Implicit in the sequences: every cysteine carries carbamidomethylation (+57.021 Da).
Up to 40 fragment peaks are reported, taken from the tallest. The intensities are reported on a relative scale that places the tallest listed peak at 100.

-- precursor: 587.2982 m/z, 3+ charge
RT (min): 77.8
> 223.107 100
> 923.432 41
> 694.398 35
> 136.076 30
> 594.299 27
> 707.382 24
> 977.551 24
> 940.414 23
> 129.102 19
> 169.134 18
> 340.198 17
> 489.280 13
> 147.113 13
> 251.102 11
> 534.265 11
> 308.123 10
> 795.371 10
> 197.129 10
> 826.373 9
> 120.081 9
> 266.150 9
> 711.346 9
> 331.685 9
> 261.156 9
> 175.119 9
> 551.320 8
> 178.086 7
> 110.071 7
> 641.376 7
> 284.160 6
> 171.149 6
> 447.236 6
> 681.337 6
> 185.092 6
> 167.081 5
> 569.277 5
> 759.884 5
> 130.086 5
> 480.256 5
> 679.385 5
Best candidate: ITHQNIINDCSGFIK
Reliability: 99%
Alternatives: none
Mods: only the fixed ones
Explained intensity: 29%
Cleavages seen: 8 of 14
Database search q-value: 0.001
Observed mass: 1758.873 Da
Matched peaks: 147.11: y1, 551.32: y5, 711.35: y6, 826.37: y7, 940.41: y8, 480.26: b4, 594.30: b5, 707.38: b6, 129.10: y1-18, 130.09: y1-17, 197.13: b2-18, 679.39: a6, 110.07: immonium H, 120.08: immonium F

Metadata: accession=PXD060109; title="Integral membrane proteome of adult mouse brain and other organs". The origin of the sample is Mus musculus. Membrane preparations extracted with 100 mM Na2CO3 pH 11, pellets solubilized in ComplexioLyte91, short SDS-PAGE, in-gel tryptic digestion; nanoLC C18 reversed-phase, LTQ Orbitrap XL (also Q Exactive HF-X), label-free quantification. Conditions of this sample: genotype: wild type; material: heart; extract: integral membrane fraction (carbonate-extracted); time: adult. Protease used: trypsin.